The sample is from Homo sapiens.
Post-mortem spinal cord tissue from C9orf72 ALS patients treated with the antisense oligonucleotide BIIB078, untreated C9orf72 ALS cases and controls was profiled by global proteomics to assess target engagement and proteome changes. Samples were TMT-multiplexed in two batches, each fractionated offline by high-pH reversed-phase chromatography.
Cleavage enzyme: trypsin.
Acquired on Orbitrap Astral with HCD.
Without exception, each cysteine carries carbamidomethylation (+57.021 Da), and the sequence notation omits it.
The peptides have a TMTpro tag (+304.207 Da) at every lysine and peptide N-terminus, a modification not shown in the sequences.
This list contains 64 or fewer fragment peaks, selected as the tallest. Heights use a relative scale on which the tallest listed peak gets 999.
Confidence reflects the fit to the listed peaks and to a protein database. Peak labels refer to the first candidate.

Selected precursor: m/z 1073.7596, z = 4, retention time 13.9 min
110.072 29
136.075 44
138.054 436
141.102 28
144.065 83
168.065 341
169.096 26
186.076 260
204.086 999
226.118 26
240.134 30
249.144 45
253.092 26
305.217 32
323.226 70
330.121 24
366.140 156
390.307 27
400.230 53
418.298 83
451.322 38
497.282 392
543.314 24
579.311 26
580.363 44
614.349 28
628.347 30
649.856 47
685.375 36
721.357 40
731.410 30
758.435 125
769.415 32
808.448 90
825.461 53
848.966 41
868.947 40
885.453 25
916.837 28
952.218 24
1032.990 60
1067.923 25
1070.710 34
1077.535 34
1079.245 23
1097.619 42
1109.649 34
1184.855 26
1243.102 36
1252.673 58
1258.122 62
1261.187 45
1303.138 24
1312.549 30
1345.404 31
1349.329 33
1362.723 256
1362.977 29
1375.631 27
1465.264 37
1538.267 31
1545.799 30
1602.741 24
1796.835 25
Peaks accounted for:
HexNAc fragment 138.05
int PA-CO 141.10
HexNAc fragment 144.07
HexNAc-2H2O 168.07
int PA 169.10
HexNAc-H2O 186.08
HexNAc 204.09
int PAG 226.12
y5^2 249.14
HexHexNAc 366.14
a1 390.31
y4 400.23
b1 418.30
y5 497.28
b5 758.44
y9 825.46
b8 1097.62
Y0^2 1261.19
Y1^2 1362.72
Peptide matches:
1. IGPGEPLELLCNVSGALPPAGR carrying about 1769 Da of N-glycan of unsettled composition, taking the precursor as the M+2 isotope peak, probability 0.90